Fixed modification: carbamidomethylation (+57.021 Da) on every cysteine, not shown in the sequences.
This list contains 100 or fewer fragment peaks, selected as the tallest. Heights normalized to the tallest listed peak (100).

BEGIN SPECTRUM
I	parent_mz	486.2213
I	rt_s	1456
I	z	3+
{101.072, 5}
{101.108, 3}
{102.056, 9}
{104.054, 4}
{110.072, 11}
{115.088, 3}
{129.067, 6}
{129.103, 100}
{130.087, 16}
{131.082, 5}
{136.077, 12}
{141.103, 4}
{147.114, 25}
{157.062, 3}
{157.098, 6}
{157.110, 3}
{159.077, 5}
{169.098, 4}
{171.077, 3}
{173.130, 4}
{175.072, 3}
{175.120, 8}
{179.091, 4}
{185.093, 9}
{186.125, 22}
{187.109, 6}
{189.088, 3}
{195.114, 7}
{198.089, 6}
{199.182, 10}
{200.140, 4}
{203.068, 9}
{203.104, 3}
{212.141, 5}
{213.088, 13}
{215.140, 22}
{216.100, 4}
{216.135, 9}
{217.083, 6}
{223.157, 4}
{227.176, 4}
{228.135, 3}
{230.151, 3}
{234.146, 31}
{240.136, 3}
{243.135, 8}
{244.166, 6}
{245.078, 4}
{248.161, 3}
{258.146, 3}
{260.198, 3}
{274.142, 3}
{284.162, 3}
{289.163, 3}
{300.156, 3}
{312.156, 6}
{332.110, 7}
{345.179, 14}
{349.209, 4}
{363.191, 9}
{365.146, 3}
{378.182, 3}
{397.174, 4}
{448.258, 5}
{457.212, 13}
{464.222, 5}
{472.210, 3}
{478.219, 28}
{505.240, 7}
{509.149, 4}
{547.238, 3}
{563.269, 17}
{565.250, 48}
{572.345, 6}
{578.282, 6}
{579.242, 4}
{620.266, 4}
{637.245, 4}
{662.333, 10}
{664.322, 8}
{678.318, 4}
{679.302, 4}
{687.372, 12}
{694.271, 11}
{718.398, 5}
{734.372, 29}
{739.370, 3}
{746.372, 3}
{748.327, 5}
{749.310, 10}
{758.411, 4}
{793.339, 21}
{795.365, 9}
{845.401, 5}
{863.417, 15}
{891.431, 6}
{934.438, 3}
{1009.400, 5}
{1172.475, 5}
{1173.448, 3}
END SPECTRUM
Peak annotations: 101.108 [imm K] | 102.056 [imm E] | 129.103 [a2] | 130.087 [y1-NH3] | 136.077 [imm Y] | 147.114 [y1] | 157.098 [b2] | 169.098 [VS-H2O internal] | 175.072 [SD-CO internal] | 186.125 [GK internal] | 187.109 [VS internal] | 189.088 [ES-CO internal] | 203.068 [SD internal] | 216.135 [y2-H2O] | 217.083 [ES internal] | 234.146 [y2] | 245.078 [DE internal] | 332.110 [SDE internal] | 345.179 [y3-H2O] | 363.191 [y3] | 397.174 [b7++] | 448.258 [b4] | 478.219 [y4] | 547.238 [y5-H2O] | 565.250 [y5] | 664.322 [y6] | 678.318 [b6] | 679.302 [y12++] | 793.339 [b7] | 1009.400 [y9] | 1172.475 [y10]
Putative IDs: {"VGKYDDDVSDESK": "secure, 99%"}
Modifications: none
Theoretical neutral mass: 1455.6365 Da
Mass error: +3.8 ppm
Explained intensity: 51%
Order not fixed by the main ion series: none

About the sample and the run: Sample species: Candida albicans. Experimental condition: material: isolated mitochondria; extract: FASP trypsin digest. Cleavage enzyme: trypsin. MS2 spectra: HCD, acquired on LTQ Orbitrap Elite.